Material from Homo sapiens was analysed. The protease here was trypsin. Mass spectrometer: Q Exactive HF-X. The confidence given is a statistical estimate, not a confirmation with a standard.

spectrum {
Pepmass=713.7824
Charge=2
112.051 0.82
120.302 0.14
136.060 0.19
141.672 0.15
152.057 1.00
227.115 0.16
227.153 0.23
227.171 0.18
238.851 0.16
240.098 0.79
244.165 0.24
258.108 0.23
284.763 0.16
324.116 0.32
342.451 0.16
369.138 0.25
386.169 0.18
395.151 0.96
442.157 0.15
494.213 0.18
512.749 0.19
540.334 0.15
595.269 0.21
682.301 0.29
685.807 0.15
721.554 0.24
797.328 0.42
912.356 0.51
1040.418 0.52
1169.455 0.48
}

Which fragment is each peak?
  395.151 y3
  240.098 b2-H2O
  1040.418 y9
  912.356 y8
  1169.455 y10
  797.328 y7
  324.116 y2
  682.301 y6
  369.138 b3-H2O
  258.108 b2
  595.269 y5
  386.169 internal-QEQ

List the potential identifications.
{"EQEQDDSTVAC[Methylthio]R": "99%"}

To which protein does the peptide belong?
Lysine-specific demethylase 3B (KDM3B, Q7LBC6), residues 927 to 938.